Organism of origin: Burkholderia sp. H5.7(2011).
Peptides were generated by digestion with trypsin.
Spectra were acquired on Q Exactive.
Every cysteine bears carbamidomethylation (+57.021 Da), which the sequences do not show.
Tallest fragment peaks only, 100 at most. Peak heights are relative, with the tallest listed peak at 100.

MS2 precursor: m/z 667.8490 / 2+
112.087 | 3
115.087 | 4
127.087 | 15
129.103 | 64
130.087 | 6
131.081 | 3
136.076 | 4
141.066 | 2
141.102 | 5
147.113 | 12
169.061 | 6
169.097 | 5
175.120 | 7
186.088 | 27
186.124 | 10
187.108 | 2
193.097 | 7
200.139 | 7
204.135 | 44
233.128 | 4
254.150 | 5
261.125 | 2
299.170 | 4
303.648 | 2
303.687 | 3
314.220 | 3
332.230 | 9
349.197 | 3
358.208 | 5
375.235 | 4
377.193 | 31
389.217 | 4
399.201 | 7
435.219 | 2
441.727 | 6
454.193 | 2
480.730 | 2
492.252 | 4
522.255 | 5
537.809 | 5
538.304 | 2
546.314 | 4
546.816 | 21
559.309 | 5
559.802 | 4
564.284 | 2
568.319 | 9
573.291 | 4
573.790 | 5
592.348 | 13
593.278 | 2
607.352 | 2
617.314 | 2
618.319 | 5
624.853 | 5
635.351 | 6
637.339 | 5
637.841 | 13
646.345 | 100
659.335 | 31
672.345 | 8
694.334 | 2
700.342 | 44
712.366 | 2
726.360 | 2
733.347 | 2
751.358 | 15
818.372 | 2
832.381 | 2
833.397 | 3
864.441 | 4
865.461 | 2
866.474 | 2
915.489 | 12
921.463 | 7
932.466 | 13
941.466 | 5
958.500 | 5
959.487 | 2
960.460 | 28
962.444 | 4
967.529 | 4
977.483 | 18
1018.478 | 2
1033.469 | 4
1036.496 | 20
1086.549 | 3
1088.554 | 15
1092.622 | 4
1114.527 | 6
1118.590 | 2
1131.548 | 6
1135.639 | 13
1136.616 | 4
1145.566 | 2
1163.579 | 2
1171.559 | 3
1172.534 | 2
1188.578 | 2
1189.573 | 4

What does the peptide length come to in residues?
11 amino acid residues.

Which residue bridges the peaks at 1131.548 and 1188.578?
The observed gap, 57.030, agrees with the residue mass of glycine (G), 57.021.

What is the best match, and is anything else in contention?
GYRPPEPYK[+43.0058]GK - probable

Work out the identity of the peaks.
- 147.113: y1 +K
- 204.135: y2 +G
- 375.235: y3 +K[+43.0058]
- 538.304: y4 +Y
- 635.351: y5 +P
- 958.500: y8 +PPE
- 377.193: b3 +GYR
- 700.342: b6 +PPE
- 399.201: b7++ +P
- 960.460: b8 +Y
- 480.730: b8++
- 1131.548: b9 +K[+43.0058]
- 1188.578: b10 +G
- 129.103: y1-H2O
- 130.087: y1-NH3
- 186.124: y2-H2O
- 187.108: y2-NH3
- 358.208: y3-NH3
- 618.319: y5-NH3
- 941.466: y8-NH3
- 1114.527: b9-NH3
- 1171.559: b10-NH3
- 193.097: a2
- 349.197: a3
- 672.345: a6
- 932.466: a8
- 659.335: precursor-NH3++
- 112.087: immonium R-NH3
- 136.076: immonium Y

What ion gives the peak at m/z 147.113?
The peak at m/z 147.113 is assigned to y1, which represents the last residue (K), charge 1+.

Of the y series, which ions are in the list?
y1, y2, y3, y4, y5 and y8.

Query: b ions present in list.
b3, b6, b7, b8, b9 and b10.